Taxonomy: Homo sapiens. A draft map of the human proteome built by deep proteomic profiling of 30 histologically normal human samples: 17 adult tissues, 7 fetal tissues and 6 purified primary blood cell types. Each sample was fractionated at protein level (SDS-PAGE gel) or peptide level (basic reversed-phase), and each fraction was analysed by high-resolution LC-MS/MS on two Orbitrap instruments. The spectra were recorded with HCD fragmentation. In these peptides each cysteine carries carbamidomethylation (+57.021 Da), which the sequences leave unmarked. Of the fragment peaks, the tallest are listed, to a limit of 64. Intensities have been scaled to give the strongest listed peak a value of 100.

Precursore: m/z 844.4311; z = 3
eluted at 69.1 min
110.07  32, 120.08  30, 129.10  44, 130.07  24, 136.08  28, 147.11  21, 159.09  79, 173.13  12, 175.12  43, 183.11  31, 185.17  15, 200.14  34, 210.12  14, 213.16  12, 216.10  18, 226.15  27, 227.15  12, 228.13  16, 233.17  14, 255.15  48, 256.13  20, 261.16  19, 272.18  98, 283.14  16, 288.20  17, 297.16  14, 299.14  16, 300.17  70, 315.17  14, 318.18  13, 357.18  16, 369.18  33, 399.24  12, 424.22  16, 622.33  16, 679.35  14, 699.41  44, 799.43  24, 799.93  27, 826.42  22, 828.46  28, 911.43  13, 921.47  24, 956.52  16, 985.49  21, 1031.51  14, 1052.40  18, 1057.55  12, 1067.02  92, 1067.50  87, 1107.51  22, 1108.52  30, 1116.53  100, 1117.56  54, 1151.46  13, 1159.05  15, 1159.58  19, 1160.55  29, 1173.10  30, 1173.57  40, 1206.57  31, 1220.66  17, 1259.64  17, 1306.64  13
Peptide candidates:
  WLVYEQDRPLKCDEPILSNR (90%)
Chemical formula: C112H175N31O34S
Monoisotopic mass: 2530.2638 Da
From protein: Phosphatidylethanolamine-binding protein 1 (PEBP1, P30086)
Organism: Homo sapiens
Measured neutral mass: 2530.271 Da
Stretches of unproven order: E5-D7, R8-D13, P15-N19
Interpreted peaks:
ion	m/z
a2	272.18
y17 2+	1067.02
imm. W	159.09
b2	300.17
y6	699.41
y1	175.12
y19 2+	1173.10
y7	828.46
imm. Y	136.08
y13 2+ isotope	799.93
y13 2+	799.43
y16 2+	985.49
internal-LSN	315.17
internal-LSN-H2O	297.16
b3	399.24